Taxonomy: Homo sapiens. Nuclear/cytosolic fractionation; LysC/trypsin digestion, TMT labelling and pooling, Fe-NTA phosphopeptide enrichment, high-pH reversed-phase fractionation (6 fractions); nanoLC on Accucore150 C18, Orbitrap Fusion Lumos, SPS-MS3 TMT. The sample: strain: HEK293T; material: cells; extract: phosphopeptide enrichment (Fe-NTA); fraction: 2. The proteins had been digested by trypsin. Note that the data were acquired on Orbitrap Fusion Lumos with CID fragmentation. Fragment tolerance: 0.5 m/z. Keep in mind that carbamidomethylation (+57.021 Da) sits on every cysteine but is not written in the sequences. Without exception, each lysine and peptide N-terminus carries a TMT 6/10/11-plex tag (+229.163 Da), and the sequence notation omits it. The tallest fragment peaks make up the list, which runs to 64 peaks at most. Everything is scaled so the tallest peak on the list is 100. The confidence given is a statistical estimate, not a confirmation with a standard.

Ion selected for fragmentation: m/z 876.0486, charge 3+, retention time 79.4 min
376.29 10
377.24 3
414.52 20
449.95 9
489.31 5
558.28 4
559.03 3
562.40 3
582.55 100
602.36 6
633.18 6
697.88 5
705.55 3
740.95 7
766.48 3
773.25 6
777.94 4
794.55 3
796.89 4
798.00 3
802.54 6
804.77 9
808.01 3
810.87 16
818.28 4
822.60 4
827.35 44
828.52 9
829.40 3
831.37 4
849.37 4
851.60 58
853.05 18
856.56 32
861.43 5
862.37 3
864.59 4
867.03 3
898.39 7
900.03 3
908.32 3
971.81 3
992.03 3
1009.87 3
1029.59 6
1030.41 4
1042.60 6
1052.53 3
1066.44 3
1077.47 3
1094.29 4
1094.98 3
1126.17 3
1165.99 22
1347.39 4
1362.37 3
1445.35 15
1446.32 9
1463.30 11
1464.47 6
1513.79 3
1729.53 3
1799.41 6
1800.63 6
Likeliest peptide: ES[Phospho]ES[Phospho]ES[Phospho]DETPPAAPQLIK
Posterior probability: 75%
Lower-ranked matches: ESES[Phospho]ES[Phospho]DET[Phospho]PPAAPQLIK (5%); other (20%)
Identified fragments (first sequence): 376.29 -> y(1), 377.24 -> y(1) iso1, 414.52 -> y(5)(2+), 449.95 -> y(6)(2+), 489.31 -> y(2), 582.55 -> y(9)(2+), 602.36 -> y(3), 827.35 -> y(5), 828.52 -> y(5) iso1, 851.60 -> b(13)-98(2+), 853.05 -> b(5)-98, 864.59 -> b(12)(2+), 898.39 -> y(6), 1066.44 -> y(8), 1362.37 -> b(8), 1445.35 -> b(9)-18, 1446.32 -> b(9)-18 iso1, 1463.30 -> b(9), 1464.47 -> b(9) iso1, 1799.41 -> b(13)